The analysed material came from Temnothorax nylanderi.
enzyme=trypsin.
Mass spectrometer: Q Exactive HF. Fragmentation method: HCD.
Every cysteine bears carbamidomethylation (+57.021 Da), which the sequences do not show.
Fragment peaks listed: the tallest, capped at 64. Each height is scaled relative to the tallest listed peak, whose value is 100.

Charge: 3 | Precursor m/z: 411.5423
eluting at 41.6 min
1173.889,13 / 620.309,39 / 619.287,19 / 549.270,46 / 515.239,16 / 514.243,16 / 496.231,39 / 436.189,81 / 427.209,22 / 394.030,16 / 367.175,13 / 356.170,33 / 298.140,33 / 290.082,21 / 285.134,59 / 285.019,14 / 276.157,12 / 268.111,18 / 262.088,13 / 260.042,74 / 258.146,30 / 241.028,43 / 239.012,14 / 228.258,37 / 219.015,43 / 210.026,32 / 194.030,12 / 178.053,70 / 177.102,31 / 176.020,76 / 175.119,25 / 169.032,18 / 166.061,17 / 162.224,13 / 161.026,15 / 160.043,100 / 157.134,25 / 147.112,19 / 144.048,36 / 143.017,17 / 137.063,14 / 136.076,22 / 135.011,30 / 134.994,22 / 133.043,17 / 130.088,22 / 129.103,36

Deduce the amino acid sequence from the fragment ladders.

The precursor at m/z 411.5423 with charge 3+ has a neutral mass of 1231.605 Da.

y ladder from the C-terminus, baseline water + proton = 19.018:
y1 147.112: +128.094 = K
y2 276.157: +129.045 = E
y3 436.189: +160.032 = C(+57.02)
y4 549.270: +113.081 = L/I
y5 620.309: +71.039 = A
MH+ minus the last y ion: 612.30 = a stretch that the mass alone does not identify

From a start of one proton (1.007), the b ions read from the N-terminal end:
b2 285.134: +284.127 = a gap that could be F + H
b3 356.170: +71.036 = A
b4 427.209: +71.039 = A
b5 514.243: +87.034 = S

The complement of y 620.309 lies 99.07 from b 514.243: V

Result: <gap 284.127>AASVALCEK, incomplete where a mass is shown. Any L could be I.

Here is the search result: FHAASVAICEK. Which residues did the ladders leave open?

284.127: FH, 284.127 by calculation
Peptide mass: 1231.602 Da (calculated).

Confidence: secure, 99%
Peak assignments:
436.189: y3
285.134: b2
549.270: y4
620.309: y5
496.231: b5-H2O
129.103: y1-H2O
356.170: b3
258.146: y2-H2O
130.088: y1-NH3
427.209: b4
147.112: y1
133.043: immonium C(cam)
514.243: b5
367.175: internal HAAS
276.157: y2